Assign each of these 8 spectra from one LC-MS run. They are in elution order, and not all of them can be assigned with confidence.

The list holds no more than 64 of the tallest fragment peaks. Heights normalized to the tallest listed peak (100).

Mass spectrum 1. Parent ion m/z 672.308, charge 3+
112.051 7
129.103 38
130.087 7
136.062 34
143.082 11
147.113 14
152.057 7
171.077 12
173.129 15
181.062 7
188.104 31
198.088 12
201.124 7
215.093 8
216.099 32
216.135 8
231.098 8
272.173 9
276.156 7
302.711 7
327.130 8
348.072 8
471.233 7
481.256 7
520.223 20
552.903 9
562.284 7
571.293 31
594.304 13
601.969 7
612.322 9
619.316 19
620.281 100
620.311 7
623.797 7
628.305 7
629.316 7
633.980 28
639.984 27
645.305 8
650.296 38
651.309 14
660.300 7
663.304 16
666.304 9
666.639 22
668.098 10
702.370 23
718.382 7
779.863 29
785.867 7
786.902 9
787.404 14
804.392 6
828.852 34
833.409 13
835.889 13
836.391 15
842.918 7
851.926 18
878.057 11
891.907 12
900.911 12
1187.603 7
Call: NTETSKS[Phospho]PEKDVPM[Oxidation]VEK (0.80); else NTETS[Phospho]KSPEKDVPM[Oxidation]VEK (0.15)
Too few site-determining ions to place the modification firmly.
Measured neutral mass: 2013.902 Da
Assignments, taking the likeliest candidate: 129.103 -> y1-H2O | 216.099 -> b2 | 188.104 -> a2 | 666.639 -> prec-NH3^3 | 619.316 -> y5 | 836.391 -> y14^2 iso1 | 147.113 -> y1 | 787.404 -> y14-H3PO4^2 iso1 | 833.409 -> y7 | 594.304 -> y10^2 | 835.889 -> y14^2 | 891.907 -> y15-NH3^2 | 198.088 -> b2-H2O | 786.902 -> y14-H3PO4^2 | 666.304 -> prec-H2O^3 | 327.130 -> b3-H2O | 718.382 -> y6 | 276.156 -> y2 | 130.087 -> y1-NH3 | 1187.603 -> y10 | 481.256 -> y8^2

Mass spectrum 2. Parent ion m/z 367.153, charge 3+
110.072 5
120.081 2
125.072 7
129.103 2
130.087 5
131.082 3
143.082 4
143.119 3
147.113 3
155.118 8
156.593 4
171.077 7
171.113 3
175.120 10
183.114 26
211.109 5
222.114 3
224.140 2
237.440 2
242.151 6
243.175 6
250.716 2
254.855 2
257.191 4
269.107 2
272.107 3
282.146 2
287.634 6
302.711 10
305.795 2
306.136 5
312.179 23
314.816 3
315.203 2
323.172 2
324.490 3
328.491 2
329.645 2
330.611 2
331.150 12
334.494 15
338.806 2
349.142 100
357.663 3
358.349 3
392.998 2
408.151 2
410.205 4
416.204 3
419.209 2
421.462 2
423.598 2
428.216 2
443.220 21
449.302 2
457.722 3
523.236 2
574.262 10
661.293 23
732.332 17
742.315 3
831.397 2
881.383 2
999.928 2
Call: ST[Phospho]VASMMHR (0.80); else S[Phospho]TVASMMHR (0.20)
Too few site-determining ions to place the modification firmly.
Measured neutral mass: 1098.437 Da
Assignments, taking the likeliest candidate: 312.179 -> y2 | 661.293 -> y5 | 443.220 -> y3 | 732.332 -> y6 | 334.494 -> prec-H3PO4^3 | 331.150 -> y5^2 | 175.120 -> y1 | 574.262 -> y4 | 171.077 -> b2-H3PO4 | 287.634 -> y4^2 | 110.072 -> H immonium | 156.593 -> y2^2 | 457.722 -> y8-H3PO4^2 | 357.663 -> y6-H2O^2 | 222.114 -> y3^2 | 416.204 -> y7^2 | 831.397 -> y7 | 428.216 -> b5-H3PO4

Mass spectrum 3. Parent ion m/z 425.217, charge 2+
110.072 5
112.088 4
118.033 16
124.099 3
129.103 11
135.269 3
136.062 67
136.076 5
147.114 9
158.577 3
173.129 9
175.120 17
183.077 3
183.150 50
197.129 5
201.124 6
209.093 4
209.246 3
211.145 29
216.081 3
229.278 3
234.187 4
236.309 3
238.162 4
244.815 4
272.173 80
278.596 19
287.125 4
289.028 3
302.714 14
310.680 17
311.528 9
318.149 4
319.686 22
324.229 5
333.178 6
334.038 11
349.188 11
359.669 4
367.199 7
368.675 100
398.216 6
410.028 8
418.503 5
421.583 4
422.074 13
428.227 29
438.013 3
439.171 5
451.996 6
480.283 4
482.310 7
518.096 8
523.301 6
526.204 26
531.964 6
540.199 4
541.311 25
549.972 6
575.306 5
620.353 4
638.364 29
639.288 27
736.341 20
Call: LPLSS[Phospho]PR (0.85); else LPISS[Phospho]PR (0.10)
I/L variants: identical fragment masses.
Modifications: phosphorylation on S5 | Calculated monoisotopic mass: 848.4157 Da | Measured neutral mass: 848.419 Da | Stretches of unproven order: none
Assignments, taking the likeliest candidate: 368.675 -> y6^2 | 272.173 -> y2 | 183.150 -> a2 | 638.364 -> y6-H3PO4 | 428.227 -> y4-H3PO4 | 211.145 -> b2 | 639.288 -> y5 | 526.204 -> y4 | 541.311 -> y5-H3PO4 | 319.686 -> y6-H3PO4^2 | 736.341 -> y6 | 175.120 -> y1 | 173.129 -> internal-LS-CO | 201.124 -> internal-LS | 324.229 -> b3 | 439.171 -> y3 | 112.088 -> R-NH3 immonium | 359.669 -> y6-H2O^2 | 480.283 -> b5-H3PO4

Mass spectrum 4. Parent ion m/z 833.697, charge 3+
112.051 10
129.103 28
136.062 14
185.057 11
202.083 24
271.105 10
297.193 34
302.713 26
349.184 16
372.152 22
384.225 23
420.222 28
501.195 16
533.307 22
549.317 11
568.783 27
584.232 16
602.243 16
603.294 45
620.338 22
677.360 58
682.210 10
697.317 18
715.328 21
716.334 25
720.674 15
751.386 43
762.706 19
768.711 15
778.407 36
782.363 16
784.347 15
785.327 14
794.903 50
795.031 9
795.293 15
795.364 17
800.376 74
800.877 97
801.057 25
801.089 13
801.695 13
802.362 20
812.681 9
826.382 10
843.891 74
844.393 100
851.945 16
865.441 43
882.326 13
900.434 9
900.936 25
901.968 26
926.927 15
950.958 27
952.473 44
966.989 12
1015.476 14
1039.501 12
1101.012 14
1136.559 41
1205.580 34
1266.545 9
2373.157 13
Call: SNS[Phospho]TETLSPAKS[Phospho]PSSSTGSIASSR (0.85); else SNST[Phospho]ETLSPAKS[Phospho]PSSSTGSIASSR (0.15)
Too few site-determining ions to place the modification firmly.
Modifications: phosphorylation on S3 and phosphorylation on S12 | Calculated monoisotopic mass: 2498.0575 Da | Measured neutral mass: 2498.069 Da | Stretches of unproven order: S1-N2, S3-T4, P9-A10, K11-S12, S22-R24
Assignments, taking the likeliest candidate: 844.393 -> y17^2 iso1 | 800.877 -> y16^2 iso1 | 800.376 -> y16^2 | 843.891 -> y17^2 | 677.360 -> y7 | 794.903 -> y17-H3PO4^2 | 603.294 -> y13-H3PO4^2 | 952.473 -> y10 | 751.386 -> y16-H3PO4^2 | 865.441 -> y9 | 1136.559 -> y12 | 778.407 -> y8 | 1205.580 -> y13-H3PO4 | 297.193 -> internal-PAK | 420.222 -> y4 | 568.783 -> y12^2 | 950.958 -> y19^2 | 901.968 -> y19-H3PO4^2 | 716.334 -> y14^2 | 202.083 -> b2 | 384.225 -> internal-SPAK | 620.338 -> y6 | 533.307 -> y5 | 372.152 -> b4-H3PO4 | 715.328 -> b7-H3PO4 | 802.362 -> b8-H3PO4 | 349.184 -> y3 | 501.195 -> b5-H3PO4 | 602.243 -> b6-H3PO4 | 795.293 -> b7-H2O | 1015.476 -> y20^2 | 882.326 -> b8-H2O | 1039.501 -> y11 | 185.057 -> b2-NH3 | 682.210 -> b6-H2O | 271.105 -> b3-H3PO4 | 900.434 -> y18^2

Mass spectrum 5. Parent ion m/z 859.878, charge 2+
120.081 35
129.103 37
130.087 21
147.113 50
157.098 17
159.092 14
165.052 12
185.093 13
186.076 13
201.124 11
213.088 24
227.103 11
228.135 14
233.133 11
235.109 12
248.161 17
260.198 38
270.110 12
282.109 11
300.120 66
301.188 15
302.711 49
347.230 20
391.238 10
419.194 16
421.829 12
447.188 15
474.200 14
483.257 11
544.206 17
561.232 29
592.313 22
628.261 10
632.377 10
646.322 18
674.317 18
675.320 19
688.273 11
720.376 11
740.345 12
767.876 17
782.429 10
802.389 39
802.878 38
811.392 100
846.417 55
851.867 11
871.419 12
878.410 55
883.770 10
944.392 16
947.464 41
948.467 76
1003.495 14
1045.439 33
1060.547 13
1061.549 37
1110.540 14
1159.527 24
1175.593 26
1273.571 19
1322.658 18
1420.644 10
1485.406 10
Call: SPDFNLTGS[Phospho]QSNMLK (0.98)
Modifications: phosphorylation on S9 | Calculated monoisotopic mass: 1717.7383 Da | Measured neutral mass: 1717.741 Da | Stretches of unproven order: S1-P2, G8-S9, S11-N12
Assignments: 300.120 -> b3 | 846.417 -> y8-H3PO4 | 147.113 -> y1 | 947.464 -> y9-H3PO4 | 260.198 -> y2 | 129.103 -> y1-H2O | 120.081 -> F immonium | 1045.439 -> y9 | 561.232 -> b5 | 592.313 -> y5 | 130.087 -> y1-NH3 | 646.322 -> a6 | 674.317 -> b6 | 157.098 -> a2 | 544.206 -> b5-NH3 | 944.392 -> y8 | 419.194 -> a4 | 447.188 -> b4 | 474.200 -> internal-PDFN | 185.093 -> b2 | 1060.547 -> y10-H3PO4 | 282.109 -> b3-H2O | 720.376 -> y6 | 391.238 -> y3

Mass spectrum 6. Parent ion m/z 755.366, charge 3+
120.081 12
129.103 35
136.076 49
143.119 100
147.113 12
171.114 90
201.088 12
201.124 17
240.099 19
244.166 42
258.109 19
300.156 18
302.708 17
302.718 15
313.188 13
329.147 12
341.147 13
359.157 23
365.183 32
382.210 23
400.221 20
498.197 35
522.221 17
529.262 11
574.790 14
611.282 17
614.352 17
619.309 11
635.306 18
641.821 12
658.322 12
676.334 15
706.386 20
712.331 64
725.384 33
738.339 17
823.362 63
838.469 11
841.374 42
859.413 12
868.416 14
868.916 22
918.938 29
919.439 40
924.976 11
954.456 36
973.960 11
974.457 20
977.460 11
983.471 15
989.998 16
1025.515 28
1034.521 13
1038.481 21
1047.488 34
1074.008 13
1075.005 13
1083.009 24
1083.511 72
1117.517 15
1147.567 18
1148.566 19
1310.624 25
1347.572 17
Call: VAEQTFIKDDYLETISS[Phospho]PK (0.98)
Modifications: phosphorylation on S17 | Calculated monoisotopic mass: 2263.0661 Da | Measured neutral mass: 2263.076 Da | Stretches of unproven order: S16-S17
Assignments: 143.119 -> a2 | 171.114 -> b2 | 712.331 -> y6 | 823.362 -> y7-H2O | 136.076 -> Y immonium | 244.166 -> y2 | 841.374 -> y7 | 919.439 -> y15^2 iso1 | 954.456 -> y8 | 129.103 -> y1-H2O | 498.197 -> y4 | 1047.488 -> y17^2 | 918.938 -> y15^2 | 1310.624 -> b11 | 1083.009 -> y18^2 | 359.157 -> internal-EQT | 868.916 -> y14^2 iso1 | 1038.481 -> y17-H2O^2 | 974.457 -> y16-NH3^2 | 400.221 -> y4-H3PO4 | 1148.566 -> b10 iso1 | 258.109 -> internal-EQ | 240.099 -> internal-EQ-H2O | 300.156 -> b3 | 1147.567 -> b10 | 611.282 -> y5 | 1347.572 -> y11 | 614.352 -> y6-H3PO4 | 201.124 -> internal-IS | 738.339 -> y12^2 | 522.221 -> internal-KDDY | 1117.517 -> y9 | 676.334 -> b6 | 868.416 -> y14^2 | 313.188 -> y3-H3PO4 | 341.147 -> internal-EQT-H2O | 1074.008 -> y18-H2O^2 | 120.081 -> F immonium | 329.147 -> internal-AEQ | 201.088 -> internal-AE | 147.113 -> y1 | 859.413 -> y14-H2O^2 | 658.322 -> b6-H2O | 529.262 -> b5 | 973.960 -> y16-H2O^2

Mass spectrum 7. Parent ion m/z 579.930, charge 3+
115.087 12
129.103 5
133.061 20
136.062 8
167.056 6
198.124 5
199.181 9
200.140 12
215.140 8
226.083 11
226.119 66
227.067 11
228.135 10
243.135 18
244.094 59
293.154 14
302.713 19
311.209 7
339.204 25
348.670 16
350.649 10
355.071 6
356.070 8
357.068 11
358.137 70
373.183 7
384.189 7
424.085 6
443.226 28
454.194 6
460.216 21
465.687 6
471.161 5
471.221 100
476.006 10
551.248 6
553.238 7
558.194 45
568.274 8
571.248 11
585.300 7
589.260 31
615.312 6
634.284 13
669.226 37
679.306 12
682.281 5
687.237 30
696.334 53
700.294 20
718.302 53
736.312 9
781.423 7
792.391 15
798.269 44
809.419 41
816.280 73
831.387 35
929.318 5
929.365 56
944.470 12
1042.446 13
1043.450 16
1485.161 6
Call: DQNLPQILEESRS[Phospho]E (0.98)
Modifications: phosphorylation on S13 | Calculated monoisotopic mass: 1736.7618 Da | Measured neutral mass: 1736.768 Da | Stretches of unproven order: D1-Q2, R12-E14
Assignments: 471.221 -> b4 | 816.280 -> y6 | 358.137 -> b3 | 226.119 -> internal-PQ | 244.094 -> b2 | 929.365 -> y7 | 696.334 -> b6 | 718.302 -> y6-H3PO4 | 558.194 -> y4 | 798.269 -> y6-H2O | 809.419 -> b7 | 669.226 -> y5-H2O | 831.387 -> y7-H3PO4 | 589.260 -> y5-H3PO4 | 687.237 -> y5 | 443.226 -> a4 | 339.204 -> internal-LPQ | 460.216 -> y4-H3PO4 | 243.135 -> internal-LE | 1043.450 -> y8 iso1 | 792.391 -> b7-NH3 | 1042.446 -> y8 | 634.284 -> y10^2 | 679.306 -> b6-NH3 | 944.470 -> y8-H3PO4 | 200.140 -> internal-NL-CO | 227.067 -> b2-NH3 | 226.083 -> b2-H2O | 228.135 -> internal-NL | 215.140 -> internal-LE-CO | 568.274 -> b5 | 373.183 -> y3-H3PO4 | 585.300 -> y10-H3PO4^2 | 781.423 -> a7 | 551.248 -> b5-NH3 | 454.194 -> b4-NH3 | 471.161 -> y3 | 198.124 -> internal-PQ-CO

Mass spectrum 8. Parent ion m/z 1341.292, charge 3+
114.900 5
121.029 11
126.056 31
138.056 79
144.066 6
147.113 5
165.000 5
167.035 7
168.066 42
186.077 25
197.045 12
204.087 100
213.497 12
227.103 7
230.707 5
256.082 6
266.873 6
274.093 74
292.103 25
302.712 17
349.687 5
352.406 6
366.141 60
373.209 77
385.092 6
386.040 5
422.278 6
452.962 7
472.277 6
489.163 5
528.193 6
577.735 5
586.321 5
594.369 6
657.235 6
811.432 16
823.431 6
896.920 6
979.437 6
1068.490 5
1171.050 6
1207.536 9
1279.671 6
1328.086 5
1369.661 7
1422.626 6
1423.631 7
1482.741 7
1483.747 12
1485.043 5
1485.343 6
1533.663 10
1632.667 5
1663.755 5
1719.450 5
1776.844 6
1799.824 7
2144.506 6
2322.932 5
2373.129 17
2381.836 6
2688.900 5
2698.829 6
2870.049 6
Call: KQQGLEDAEQELLSDDASSVSQIQSQTQS[Phospho]PQNVPEK (0.85); else KQQGLEDAEQELLSDDASSVSQIQSQT[Phospho]QSPQNVPEK (0.05)
Too few site-determining ions to place the modification firmly.
Modifications: phosphorylation on S29 | Calculated monoisotopic mass: 4020.8437 Da | Measured neutral mass: 4020.854 Da | Stretches of unproven order: K1-L12, S14-D16, A17-Q22, I23-Q24, S25-Q26, T27-S29, P30-Q31, P34-E35
Assignments, taking the likeliest candidate: 373.209 -> y3 | 811.432 -> y7 | 1483.747 -> b13 iso1 | 1533.663 -> y13-NH3 | 1207.536 -> y10 | 1423.631 -> y12 iso1 | 1482.741 -> b13 | 1799.824 -> b16 | 1369.661 -> b12 | 1171.050 -> b22-H2O^2 | 1422.626 -> y12 | 472.277 -> y4 | 1663.755 -> y14 | 147.113 -> y1 | 586.321 -> y5

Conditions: Organism of origin: Homo sapiens. Recorded for this sample: material: brain tissue, perirhinal cortex; clinical group: Alzheimer's disease (Braak stage III-IV); extract: Fe(III)-IMAC phosphopeptide enrichment. Protease used: trypsin. MS2 spectra: HCD, acquired on Q Exactive HF.